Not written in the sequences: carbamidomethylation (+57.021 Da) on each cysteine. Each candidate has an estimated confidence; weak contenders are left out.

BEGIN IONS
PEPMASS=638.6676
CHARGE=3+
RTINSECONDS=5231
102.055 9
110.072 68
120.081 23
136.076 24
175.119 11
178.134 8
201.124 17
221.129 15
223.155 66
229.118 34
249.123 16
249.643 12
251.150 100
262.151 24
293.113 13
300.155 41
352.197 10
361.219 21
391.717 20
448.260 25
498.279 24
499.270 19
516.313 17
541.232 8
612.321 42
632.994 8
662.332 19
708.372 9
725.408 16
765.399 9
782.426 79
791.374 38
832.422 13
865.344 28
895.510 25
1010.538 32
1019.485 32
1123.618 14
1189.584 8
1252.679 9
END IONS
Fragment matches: [(175.12, "y1"), (262.15, "y2"), (361.22, "y3"), (498.28, "y4"), (249.64, "y4^2"), (612.32, "y5"), (725.41, "y6"), (782.43, "y7"), (391.72, "y7^2"), (895.51, "y8"), (448.26, "y8^2"), (1010.54, "y9"), (1123.62, "y10"), (708.37, "y12^2"), (832.42, "y14^2"), (251.15, "b2"), (352.20, "b3"), (499.27, "b4"), (662.33, "b5"), (791.37, "b6"), (1019.49, "b8"), (1189.58, "b10"), (765.40, "y7-NH3"), (223.16, "a2"), (632.99, "p-NH3^3"), (201.12, "internal LD-CO"), (221.13, "internal TF-CO"), (229.12, "internal LD"), (249.12, "internal TF"), (293.11, "internal YE"), (541.23, "internal TFYE"), (102.06, "immonium E"), (110.07, "immonium H"), (120.08, "immonium F"), (136.08, "immonium Y")]
Best hit: HLTFYELDLGLNHVSR
Posterior probability: 99%
Mods: none
Chemical formula: C87H132N24O25
Calculated monoisotopic mass: 1912.9795 Da
Mass error: +0.7 ppm
Bond coverage: 14 of 15
Observed mass: 1912.981 Da

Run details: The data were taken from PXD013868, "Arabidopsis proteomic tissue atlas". Biological source: Arabidopsis thaliana. Atlas of the proteome and phosphoproteome of 30 tissues of Arabidopsis thaliana Col-0, with protein complex profiling by size-exclusion chromatography in leaf, flower and root, and a seed protein chase experiment with cycloheximide or MG132 over 8 to 24 h. Each sample was deeply fractionated offline, so runs are fractions of samples. Tissues homogenized, trypsin digested; full proteome fractionated by hydrophilic strong anion exchange (24 fractions), phosphopeptides IMAC-enriched and basic RP fractionated; native SEC (Superose 6, 80 fractions); DDA on Q Exactive HF. Conditions of this sample: strain: Columbia-0; genotype: wild type. The peptides result from digestion with trypsin. Run on Q Exactive HF, fragmented with HCD.